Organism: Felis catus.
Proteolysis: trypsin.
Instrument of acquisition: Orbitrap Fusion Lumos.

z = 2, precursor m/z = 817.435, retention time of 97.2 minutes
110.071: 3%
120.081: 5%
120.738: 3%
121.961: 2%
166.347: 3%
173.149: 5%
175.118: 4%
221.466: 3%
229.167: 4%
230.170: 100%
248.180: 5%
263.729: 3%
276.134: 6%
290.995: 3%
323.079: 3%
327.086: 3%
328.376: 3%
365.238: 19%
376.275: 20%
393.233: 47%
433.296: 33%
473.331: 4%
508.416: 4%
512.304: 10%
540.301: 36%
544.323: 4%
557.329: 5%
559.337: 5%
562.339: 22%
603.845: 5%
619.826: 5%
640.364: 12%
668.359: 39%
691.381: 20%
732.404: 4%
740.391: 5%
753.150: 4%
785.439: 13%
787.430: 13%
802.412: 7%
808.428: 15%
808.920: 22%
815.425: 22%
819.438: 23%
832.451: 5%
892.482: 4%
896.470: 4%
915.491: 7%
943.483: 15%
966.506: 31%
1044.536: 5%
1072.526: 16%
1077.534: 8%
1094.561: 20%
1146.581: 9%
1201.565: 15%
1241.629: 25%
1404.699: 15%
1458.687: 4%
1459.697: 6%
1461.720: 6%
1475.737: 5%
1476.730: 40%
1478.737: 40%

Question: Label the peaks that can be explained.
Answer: y1+ +K[TMT6plex] 376.275 | y2+ +G 433.296 | y3+ +E 562.339 | y4+ +E 691.381 | y5+ +Q 819.438 | y6+ +F 966.506 | y7+ +Q 1094.561 | y8+ +F 1241.629 | b1+ +[TMT6plex]-Y 393.233 | b2+ +F 540.301 | b3+ +Q 668.359 | b4+ +F 815.425 | b5+ +Q 943.483 | b6+ +E 1072.526 | b7+ +E 1201.565 | y3-H2O+ 544.323 | y5-NH3+ 802.412 | y7-NH3+ 1077.534 | a1+ 365.238 | a2+ 512.304 | a3+ 640.364 | a4+ 787.430 | a5+ 915.491 | a6+ 1044.536 | p-H2O++ 808.428 | p-NH3++ 808.920 | int FQ 276.134 | imm(F) 120.081 | cleaved tag 230.170

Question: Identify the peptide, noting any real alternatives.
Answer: [TMT6plex]-YFQFQEEGK[TMT6plex]
Confidence: 99%

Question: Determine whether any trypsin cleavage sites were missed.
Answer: Missed cleavages: none.

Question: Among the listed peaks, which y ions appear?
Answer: y1, y2, y3, y4, y5, y6, y7 and y8.

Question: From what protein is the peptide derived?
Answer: Arp2/3 complex 34 kDa subunit (ARPC2, A0ABI7YXA9), residues 128 to 136.

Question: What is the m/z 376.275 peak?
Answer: Peak at m/z 376.275, assigned y1+: the last residue (K), charge 1+.